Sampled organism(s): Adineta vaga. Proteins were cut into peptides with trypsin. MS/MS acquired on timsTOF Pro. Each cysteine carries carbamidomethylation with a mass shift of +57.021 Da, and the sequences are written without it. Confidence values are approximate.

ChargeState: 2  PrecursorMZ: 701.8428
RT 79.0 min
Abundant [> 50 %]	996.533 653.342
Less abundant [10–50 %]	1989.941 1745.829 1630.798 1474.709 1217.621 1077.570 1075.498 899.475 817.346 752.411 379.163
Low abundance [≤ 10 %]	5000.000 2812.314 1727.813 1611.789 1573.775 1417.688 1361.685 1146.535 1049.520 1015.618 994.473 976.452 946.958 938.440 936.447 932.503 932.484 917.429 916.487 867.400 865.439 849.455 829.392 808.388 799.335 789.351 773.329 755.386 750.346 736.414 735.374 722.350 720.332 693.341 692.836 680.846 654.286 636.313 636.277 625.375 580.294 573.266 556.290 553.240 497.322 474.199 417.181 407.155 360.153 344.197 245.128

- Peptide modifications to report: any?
  No, none.

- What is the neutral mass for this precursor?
  (m/z − 1.00728) × 2 = 1401.671 Da.

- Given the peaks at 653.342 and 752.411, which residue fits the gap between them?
  Taking the difference yields 99.069, in agreement with valine (V), residue mass 99.068.

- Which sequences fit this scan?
  GEGYPFVPFSFR (0.99)

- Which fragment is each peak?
  245.128 internal PF, 344.197 internal PFV, 379.163 a4, 407.155 b4, 556.290 y4, 580.294 y9(2+), 636.313 y5-17, 653.342 y5, 692.836 precursor-18(2+), 693.341 precursor-17(2+), 722.350 a7, 735.374 y6-17, 750.346 b7, 752.411 y6, 829.392 b8-18, 899.475 y7, 976.452 b9-18, 994.473 b9, 996.533 y8

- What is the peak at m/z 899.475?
  Identity of m/z 899.475: y7 - the last 7 residues (FVPFSFR), charge 1+.

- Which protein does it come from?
  V-type proton ATPase subunit a (EDS130_LOCUS13761, A0A814F717, Adineta ricciae), residues 829 to 840; number of other genes with the same peptide: 10.

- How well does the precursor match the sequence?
  theoretical_mz=701.8431; error=-0.5 ppm.

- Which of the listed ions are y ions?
  y4, y5, y6, y7, y8 and y9.